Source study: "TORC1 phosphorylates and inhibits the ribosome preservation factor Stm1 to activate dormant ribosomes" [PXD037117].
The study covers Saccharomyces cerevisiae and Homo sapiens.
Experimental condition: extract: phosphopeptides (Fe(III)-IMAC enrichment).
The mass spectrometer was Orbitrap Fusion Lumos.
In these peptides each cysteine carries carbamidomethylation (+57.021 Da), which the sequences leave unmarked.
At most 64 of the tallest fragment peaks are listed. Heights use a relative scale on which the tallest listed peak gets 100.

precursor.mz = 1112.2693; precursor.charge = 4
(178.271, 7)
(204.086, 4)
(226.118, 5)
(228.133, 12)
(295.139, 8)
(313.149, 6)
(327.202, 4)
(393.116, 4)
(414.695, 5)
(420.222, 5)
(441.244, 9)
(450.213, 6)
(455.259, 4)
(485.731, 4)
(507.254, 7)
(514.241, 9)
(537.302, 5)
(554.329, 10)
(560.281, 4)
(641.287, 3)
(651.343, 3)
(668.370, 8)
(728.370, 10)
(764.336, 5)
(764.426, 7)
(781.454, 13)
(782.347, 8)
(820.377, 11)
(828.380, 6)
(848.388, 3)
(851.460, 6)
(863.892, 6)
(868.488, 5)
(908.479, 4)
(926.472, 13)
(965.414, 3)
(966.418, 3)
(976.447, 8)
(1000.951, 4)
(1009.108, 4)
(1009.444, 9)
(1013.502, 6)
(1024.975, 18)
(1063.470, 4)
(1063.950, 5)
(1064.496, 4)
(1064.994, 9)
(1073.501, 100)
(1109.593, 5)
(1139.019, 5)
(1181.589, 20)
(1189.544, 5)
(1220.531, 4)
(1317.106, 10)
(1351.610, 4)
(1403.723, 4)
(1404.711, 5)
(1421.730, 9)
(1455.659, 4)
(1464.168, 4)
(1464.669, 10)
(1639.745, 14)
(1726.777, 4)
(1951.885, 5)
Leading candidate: INVNINLSGPSPSQPQS[Phospho]PSATMPPPQSPSNCPASPTPAHFEK
P(correct): 90%
Runners-up: none close
Calculated mass: 4445.0458 Da | Mass error: +0.5 ppm | Intensity explained: 84% | Observed mass: 4445.048 Da | Residues whose order the peaks leave open: I1-N2, G9-S11, P12-Q14, P15-S17, P18-A20, P25-Q26, P28-S29, N30-C31, P32-A33, P35-T36, P37-A38, H39-K42
Peak labels:
| m/z | ion |
|---|---|
| 560.28 | y4 |
| 728.37 | y6 |
| 926.47 | y8 |
| 1013.50 | y9 |
| 507.25 | y9^2 |
| 1181.59 | y11 |
| 1455.66 | y13 |
| 1639.75 | y15 |
| 820.38 | y15^2 |
| 1726.78 | y16 |
| 863.89 | y16^2 |
| 1951.89 | y18 |
| 976.45 | y18^2 |
| 1024.98 | y19^2 |
| 1073.50 | y20^2 |
| 1139.02 | y21^2 |
| 1189.54 | y22^2 |
| 1317.11 | y25^2 |
| 1009.11 | y28^3 |
| 228.13 | b2 |
| 327.20 | b3 |
| 441.24 | b4 |
| 554.33 | b5 |
| 668.37 | b6 |
| 781.45 | b7 |
| 868.49 | b8 |
| 1109.59 | b11 |
| 1421.73 | b14 |
| 1064.50 | y20-18^2 |
| 1064.99 | y20-17^2 |
| 1351.61 | y26-98^2 |
| 1464.17 | y28-98^2 |
| 537.30 | b5-17 |
| 651.34 | b6-17 |
| 764.43 | b7-17 |
| 851.46 | b8-17 |
| 908.48 | b9-17 |
| 1403.72 | b14-18 |
| 1404.71 | b14-17 |
| 226.12 | int(QP) |
| 295.14 | int(PSQ-18) |
| 313.15 | int(PSQ) |
| 393.12 | int(PQS[Phospho]) |
| 420.22 | int(PPPQ) |
| 455.26 | int(NINL) |
| 1009.44 | y28^3 M+1 |
| 1464.67 | y28-98^2 M+1 |